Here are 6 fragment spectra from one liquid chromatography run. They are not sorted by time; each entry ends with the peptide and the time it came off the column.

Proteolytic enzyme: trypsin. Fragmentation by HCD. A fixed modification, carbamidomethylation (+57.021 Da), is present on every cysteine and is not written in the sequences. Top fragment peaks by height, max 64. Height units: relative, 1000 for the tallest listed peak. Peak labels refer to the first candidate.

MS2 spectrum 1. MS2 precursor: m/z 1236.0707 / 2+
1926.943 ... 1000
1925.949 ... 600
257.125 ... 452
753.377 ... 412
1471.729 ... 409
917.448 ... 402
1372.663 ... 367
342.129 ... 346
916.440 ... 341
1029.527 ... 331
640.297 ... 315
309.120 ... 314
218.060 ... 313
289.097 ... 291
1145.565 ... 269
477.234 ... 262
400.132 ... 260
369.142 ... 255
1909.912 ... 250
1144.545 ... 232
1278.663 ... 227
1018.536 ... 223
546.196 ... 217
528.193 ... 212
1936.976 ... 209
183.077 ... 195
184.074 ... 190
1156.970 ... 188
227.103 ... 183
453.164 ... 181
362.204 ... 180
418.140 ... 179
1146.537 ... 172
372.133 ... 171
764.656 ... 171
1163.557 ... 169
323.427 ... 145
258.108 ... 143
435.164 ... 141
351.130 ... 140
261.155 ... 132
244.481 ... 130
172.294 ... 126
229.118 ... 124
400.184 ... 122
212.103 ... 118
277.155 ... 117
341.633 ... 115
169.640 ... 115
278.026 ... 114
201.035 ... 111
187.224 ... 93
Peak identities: 261.155 y2+, 362.204 y3+, 477.234 y4+, 640.297 y5+, 753.377 y6+, 916.440 y7+, 1029.527 y8+, 1144.545 y9+, 1372.663 y11+, 1471.729 y12+, 1925.949 y16+, 258.108 b3+, 418.140 b4+, 546.196 b5+, 183.077 b2-H2O+, 400.132 b4-H2O+, 528.193 b5-H2O+, 289.097 internal AGC, 342.129 internal PED, 1926.943 y16+ iso1
First choice: EAGCQPEDIVDLDLYLYDTNK (0.99)
tR = 73.8 min

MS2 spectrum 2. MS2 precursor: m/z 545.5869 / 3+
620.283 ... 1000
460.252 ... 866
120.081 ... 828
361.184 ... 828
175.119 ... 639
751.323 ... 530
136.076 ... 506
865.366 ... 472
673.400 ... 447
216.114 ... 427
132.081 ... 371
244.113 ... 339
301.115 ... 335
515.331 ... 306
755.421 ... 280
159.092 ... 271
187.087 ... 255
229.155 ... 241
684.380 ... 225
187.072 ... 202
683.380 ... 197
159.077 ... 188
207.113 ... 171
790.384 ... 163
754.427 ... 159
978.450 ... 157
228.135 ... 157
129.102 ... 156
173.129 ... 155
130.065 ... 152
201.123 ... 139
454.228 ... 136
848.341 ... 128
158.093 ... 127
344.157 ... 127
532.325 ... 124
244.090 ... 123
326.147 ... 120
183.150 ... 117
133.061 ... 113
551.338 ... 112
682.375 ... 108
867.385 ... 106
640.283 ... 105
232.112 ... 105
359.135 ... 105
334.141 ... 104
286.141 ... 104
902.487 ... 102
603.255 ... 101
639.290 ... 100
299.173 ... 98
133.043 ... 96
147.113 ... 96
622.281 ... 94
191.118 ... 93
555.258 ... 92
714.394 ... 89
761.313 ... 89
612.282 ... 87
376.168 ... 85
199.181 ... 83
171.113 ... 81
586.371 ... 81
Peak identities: 175.119 y1+, 361.184 y3+, 460.252 y4+, 620.283 y5+, 751.323 y6+, 376.168 y6++, 865.366 y7+, 978.450 y8+, 359.135 b3+, 158.093 y1-NH3+, 344.157 y3-NH3+, 603.255 y5-NH3+, 848.341 y7-NH3+, 639.290 b6-H2O+, 216.114 a2+, 159.077 internal GE-CO, 171.113 internal GL, 187.072 internal GE, 228.135 internal LN, 286.141 internal VGE, 299.173 internal QGL, 301.115 internal DQG, 133.043 Imm-C(cam), 159.092 Imm-W
First choice: GWDQGLLNMCVGER (0.99)
tR = 60.6 min

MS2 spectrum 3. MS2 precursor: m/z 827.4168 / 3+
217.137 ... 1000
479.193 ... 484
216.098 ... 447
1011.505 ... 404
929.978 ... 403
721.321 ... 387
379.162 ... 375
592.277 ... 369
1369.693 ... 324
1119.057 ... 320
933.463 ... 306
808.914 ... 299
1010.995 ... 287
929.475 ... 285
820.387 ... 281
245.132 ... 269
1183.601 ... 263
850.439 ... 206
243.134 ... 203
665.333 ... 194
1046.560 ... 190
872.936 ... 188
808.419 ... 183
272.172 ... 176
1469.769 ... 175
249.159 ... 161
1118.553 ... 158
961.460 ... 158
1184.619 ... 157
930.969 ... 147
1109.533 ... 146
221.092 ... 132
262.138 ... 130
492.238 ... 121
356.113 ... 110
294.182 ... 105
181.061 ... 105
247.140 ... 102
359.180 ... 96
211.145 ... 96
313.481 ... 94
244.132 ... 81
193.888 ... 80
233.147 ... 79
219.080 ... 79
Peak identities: 262.138 y2+, 479.193 y4+, 592.277 y5+, 721.321 y6+, 820.387 y7+, 933.463 y8+, 1046.560 y9+, 1183.601 y10+, 1369.693 y12+, 808.419 y14++, 872.936 y15++, 929.475 y16++, 1010.995 y17++, 1118.553 y19++, 245.132 b2+, 244.132 y2-H2O+, 1109.533 y19-H2O++, 217.137 a2+, 216.098 internal SQ, 219.080 internal MS, 243.134 internal IE, 379.162 internal SQY, 808.914 y14++ iso1, 929.978 y16++ iso1, 1011.505 y17++ iso1, 1119.057 y19++ iso1
First choice: LMSQYIEFVADHLLVELGCDK (0.99)
tR = 99.9 min

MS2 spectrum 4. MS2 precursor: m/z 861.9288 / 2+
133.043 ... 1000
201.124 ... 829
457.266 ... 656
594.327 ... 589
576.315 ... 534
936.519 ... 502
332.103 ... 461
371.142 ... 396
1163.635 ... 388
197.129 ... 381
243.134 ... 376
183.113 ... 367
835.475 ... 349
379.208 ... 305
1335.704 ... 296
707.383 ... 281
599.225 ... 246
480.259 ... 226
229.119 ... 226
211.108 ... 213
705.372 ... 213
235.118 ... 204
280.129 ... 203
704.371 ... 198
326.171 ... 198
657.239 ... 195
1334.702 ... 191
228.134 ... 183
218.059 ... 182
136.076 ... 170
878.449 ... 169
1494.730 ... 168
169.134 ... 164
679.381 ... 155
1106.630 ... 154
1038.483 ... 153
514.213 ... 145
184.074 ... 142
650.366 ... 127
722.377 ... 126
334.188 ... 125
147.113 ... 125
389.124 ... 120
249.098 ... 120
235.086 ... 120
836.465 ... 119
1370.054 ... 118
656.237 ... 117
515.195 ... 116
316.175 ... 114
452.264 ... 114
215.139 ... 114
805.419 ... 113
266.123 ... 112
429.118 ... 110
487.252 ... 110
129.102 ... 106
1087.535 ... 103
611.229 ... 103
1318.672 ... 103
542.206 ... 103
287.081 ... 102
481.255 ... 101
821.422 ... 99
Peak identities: 457.266 y4+, 594.327 y5+, 722.377 y6+, 835.475 y7+, 936.519 y8+, 1106.630 y10+, 1163.635 y11+, 1334.702 y13+, 1494.730 y14+, 229.119 b2+, 243.134 y2-H2O+, 576.315 y5-H2O+, 704.371 y6-H2O+, 211.108 b2-H2O+, 371.142 b3-H2O+, 542.206 b5-H2O+, 599.225 b6-H2O+, 656.237 b7-H2O+, 657.239 b7-NH3+, 201.124 a2+, 169.134 internal PV-CO, 197.129 internal PV, 215.139 internal LT, 218.059 internal CG, 228.134 internal GGL, 235.118 internal HP, 266.123 internal QH, 326.171 internal PVE, 332.103 internal CGN, 334.188 internal HPV, 379.208 internal LQH, 389.124 internal CGNG, 480.259 internal TLQH, 133.043 Imm-C(cam), 1335.704 y13+ iso1
First choice: EVCGNGGLTLQHPVEL (0.99)
tR = 49.0 min

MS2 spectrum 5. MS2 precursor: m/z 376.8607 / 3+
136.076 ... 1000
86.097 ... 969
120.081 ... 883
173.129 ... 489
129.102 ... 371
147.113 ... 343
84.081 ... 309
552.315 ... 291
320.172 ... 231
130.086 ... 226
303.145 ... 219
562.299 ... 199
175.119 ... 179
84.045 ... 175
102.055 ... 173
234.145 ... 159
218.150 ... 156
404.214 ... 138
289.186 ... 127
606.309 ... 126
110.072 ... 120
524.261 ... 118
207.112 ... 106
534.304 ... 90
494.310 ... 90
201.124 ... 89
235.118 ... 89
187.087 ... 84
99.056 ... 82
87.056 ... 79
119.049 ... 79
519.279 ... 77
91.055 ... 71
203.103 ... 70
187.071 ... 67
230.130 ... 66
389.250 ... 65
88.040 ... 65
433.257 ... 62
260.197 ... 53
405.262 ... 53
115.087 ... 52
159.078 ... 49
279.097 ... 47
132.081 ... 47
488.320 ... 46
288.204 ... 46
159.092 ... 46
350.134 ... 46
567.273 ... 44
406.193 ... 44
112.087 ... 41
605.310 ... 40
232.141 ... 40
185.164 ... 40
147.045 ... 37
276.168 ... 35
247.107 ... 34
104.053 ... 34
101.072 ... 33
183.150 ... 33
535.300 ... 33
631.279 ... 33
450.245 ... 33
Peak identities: 147.113 y1+, 218.150 y2+, 289.186 y3+, 404.214 y4+, 567.273 y5+, 320.172 b2+, 433.257 b3+, 562.299 b4+, 129.102 y1-H2O+, 130.086 y1-NH3+, 201.124 y2-NH3+, 303.145 b2-NH3+, 405.262 a3+, 534.304 a4+, 159.078 internal DA-CO, 187.071 internal DA, 279.097 internal YD, 350.134 internal YDA, 84.045 Imm-E-H2O, 84.081 Imm-K-NH3, 86.097 Imm-L/I, 88.040 Imm-D, 102.055 Imm-E, 112.087 Imm-R-NH3, 136.076 Imm-Y
First choice: YRIEYDAAK (0.99)
tR = 20.9 min

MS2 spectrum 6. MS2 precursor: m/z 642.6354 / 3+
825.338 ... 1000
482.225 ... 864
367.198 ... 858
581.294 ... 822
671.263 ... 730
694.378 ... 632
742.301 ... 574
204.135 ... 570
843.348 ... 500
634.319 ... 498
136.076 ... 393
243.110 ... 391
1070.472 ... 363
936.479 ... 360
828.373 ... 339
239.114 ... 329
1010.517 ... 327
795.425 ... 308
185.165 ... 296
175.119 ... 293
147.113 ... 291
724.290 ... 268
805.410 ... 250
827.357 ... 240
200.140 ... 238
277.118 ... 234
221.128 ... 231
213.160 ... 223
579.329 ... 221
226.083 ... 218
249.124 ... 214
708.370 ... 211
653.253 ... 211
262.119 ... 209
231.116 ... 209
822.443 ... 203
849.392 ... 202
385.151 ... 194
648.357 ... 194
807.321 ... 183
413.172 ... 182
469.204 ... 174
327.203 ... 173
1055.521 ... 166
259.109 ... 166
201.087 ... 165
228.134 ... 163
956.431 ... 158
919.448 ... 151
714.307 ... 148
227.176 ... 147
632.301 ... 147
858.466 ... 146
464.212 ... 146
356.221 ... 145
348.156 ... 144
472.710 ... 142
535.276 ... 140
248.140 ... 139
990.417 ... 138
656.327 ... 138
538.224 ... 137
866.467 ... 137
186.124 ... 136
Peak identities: 147.113 y1+, 204.135 y2+, 367.198 y3+, 482.225 y4+, 581.294 y5+, 694.378 y6+, 822.443 y7+, 936.479 y8+, 239.114 b2+, 469.204 b4+, 671.263 b6+, 742.301 b7+, 843.348 b8+, 990.417 b9+, 186.124 y2-H2O+, 464.212 y4-H2O+, 805.410 y7-NH3+, 919.448 y8-NH3+, 538.224 b5-H2O+, 653.253 b6-H2O+, 724.290 b7-H2O+, 825.338 b8-H2O+, 413.172 b8-H2O++, 714.307 a7+, 185.165 internal LV-CO, 213.160 internal LV, 221.128 internal TF-CO, 243.110 internal NQ, 249.124 internal TF, 262.119 internal FN, 136.076 Imm-Y
First choice: HTETSDATFNQLVDYGK (0.99)
tR = 43.8 min